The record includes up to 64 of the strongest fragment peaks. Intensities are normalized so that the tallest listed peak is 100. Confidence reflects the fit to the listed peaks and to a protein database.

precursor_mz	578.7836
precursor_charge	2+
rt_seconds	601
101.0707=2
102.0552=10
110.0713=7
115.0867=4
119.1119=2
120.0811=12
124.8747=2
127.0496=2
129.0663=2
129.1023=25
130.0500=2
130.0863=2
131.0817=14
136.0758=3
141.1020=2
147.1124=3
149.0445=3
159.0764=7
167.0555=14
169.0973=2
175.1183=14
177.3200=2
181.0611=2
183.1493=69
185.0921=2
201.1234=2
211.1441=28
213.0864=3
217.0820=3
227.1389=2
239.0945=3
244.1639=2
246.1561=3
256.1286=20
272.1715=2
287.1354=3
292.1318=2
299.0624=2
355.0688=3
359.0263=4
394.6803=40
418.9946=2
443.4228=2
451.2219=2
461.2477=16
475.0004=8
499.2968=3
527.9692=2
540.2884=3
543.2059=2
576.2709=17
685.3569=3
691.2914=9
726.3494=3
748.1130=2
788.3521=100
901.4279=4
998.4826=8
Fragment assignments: 101.07 [immonium Q]; 131.08 [a2]; 141.10 [int. AP-CO]; 159.08 [b2]; 169.10 [int. AP]; 175.12 [y1]; 183.15 [int. PL-CO]; 185.09 [int. PN(deam)-CO]; 211.14 [int. PL]; 213.09 [int. PN(deam)]; 246.16 [y2]; 256.13 [b3]; 287.14 [int. SQA]; 394.68 [y7++]; 451.22 [y8++]; 461.25 [y4]; 543.21 [int. PN(deam)DSQ]; 576.27 [y5]; 691.29 [y6]; 788.35 [y7]; 901.43 [y8]; 998.48 [y9]
Candidate sequences:
1. SAPLPN(deam)DSQAR (confidence 0.99)
Precursor error: +0.5 ppm; Matched intensity: 71%; Neutral mass: 1155.553 Da

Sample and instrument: The specimen is from Homo sapiens. The digesting enzyme was trypsin. Ions fragmented via HCD.